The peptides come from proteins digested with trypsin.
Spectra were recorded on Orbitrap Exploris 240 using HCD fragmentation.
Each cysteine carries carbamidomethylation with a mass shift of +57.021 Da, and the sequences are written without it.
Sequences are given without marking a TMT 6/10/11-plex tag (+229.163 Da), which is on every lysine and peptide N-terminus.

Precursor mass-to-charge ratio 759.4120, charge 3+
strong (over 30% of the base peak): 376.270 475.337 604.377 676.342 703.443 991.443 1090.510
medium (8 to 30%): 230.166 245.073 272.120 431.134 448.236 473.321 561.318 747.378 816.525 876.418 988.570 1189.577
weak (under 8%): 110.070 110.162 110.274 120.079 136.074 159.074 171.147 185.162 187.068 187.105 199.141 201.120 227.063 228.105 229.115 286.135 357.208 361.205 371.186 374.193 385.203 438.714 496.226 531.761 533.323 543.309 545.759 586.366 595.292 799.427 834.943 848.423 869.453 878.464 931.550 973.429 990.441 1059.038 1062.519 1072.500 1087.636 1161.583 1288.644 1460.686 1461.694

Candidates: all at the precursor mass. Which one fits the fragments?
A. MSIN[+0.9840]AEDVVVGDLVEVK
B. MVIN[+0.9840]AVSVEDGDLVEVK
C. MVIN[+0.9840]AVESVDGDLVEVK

The answer is A. Matched b and y fragment ions: 19 for A, 10 for B and 10 for C.

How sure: 99%
What each peak is: 991.44 b7, 604.38 y3, 1090.51 b8, 376.27 y1, 676.34 b4, 703.44 y4, 475.34 y2, 747.38 b5, 561.32 b3, 1189.58 b9, 988.57 y7, 230.17 intact tag, 876.42 b6, 272.12 int VGD, 448.24 b2, 431.13 int N[+0.9840]AED, 245.07 int ED, 816.53 y5, 586.37 y3-18, 1087.64 y8, 931.55 y6, 1461.69 b12 13C, 361.21 b1, 1460.69 b12, 171.15 int VV-28, 229.12 int IN[+0.9840], 227.06 int ED-18, 201.12 int SI, 385.20 int VGDL, 286.14 int GDL, 199.14 int VV, 533.32 a3, 371.19 int VVGD, 1062.52 a8, 543.31 b3-18, 973.43 b7-18, 1161.58 a9, 1288.64 b10, 187.07 int N[+0.9840]A, 848.42 a6, 159.07 int N[+0.9840]A-28, 1072.50 b8-18